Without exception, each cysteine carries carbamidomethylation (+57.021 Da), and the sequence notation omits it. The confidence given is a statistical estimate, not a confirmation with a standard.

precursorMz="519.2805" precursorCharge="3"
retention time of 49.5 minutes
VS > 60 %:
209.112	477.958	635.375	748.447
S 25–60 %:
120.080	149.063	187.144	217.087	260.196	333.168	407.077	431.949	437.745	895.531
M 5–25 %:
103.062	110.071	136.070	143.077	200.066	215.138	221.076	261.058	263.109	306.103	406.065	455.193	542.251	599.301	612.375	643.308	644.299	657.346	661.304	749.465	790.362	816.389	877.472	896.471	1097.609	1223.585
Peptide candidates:
  TIDTETFLDFLIK | 0.99
Mods: none; Chemical formula: C73H114N14O23; Calculated mass: 1554.8181 Da; Share of listed intensity explained: 31%; Order not shown by the fragments: T1-I2, D3-T6, F7-L8, D9-F10, I12-K13
Peak annotations:
- 120.080: immonium F
- 187.144: y3++
- 215.138: b2
- 260.196: y2
- 542.251: b5-H2O
- 635.375: y5
- 661.304: b6
- 790.362: b7-H2O
- 895.531: y7

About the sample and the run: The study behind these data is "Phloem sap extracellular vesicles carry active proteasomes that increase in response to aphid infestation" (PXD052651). The sample originates from Cucumis melo var. momordica. The sample: material: phloem sap extracellular vesicles. The sample was digested using trypsin. Acquisition was done on TripleTOF 5600.